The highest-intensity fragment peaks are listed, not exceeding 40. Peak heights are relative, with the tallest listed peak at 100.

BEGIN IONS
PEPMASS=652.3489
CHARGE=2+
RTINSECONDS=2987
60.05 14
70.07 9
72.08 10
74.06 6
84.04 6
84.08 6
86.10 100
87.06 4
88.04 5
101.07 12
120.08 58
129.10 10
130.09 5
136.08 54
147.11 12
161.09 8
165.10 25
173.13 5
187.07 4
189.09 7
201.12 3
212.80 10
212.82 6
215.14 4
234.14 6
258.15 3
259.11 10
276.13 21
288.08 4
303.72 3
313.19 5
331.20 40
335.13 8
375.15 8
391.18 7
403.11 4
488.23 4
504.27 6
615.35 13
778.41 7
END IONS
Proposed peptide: FQQSPLVIDEK
Estimated confidence: good
Calculated mass: 1302.6820 Da | Mass error: +1.0 ppm | Bonds covered: 4 of 10 | Protein match: Metal-binding protein (FTRO_0060230, A0A3F3H3W4) | Protein positions: 11-21 | Protein's organism: Fructobacillus tropaeoli | Observed mass: 1302.683 Da | Residues whose order the peaks leave open: F1-Q2, Q3-V7, D9-E10
Fragment annotation:
- 147.11: y1
- 391.18: y3
- 504.27: y4
- 276.13: b2
- 129.10: y1-H2O
- 130.09: y1-NH3
- 258.15: y2-H2O
- 259.11: b2-NH3
- 60.05: S immonium
- 70.07: P immonium
- 72.08: V immonium
- 84.04: E-H2O immonium
- 84.08: K-NH3 immonium
- 86.10: L/I immonium
- 88.04: D immonium
- 101.07: Q immonium
- 120.08: F immonium

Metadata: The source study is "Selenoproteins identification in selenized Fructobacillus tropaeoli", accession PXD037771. The sample originates from Fructobacillus tropaeoli. Recorded for this sample: strain: CRL 2034; material: cell-free extract; medium: MRSf; time: 24 h growth; extract: size-exclusion chromatography selenium peak fraction, trypsin digest. The enzyme used for digestion was trypsin. The instrument in this experiment was Q Exactive HF; ions were fragmented by HCD.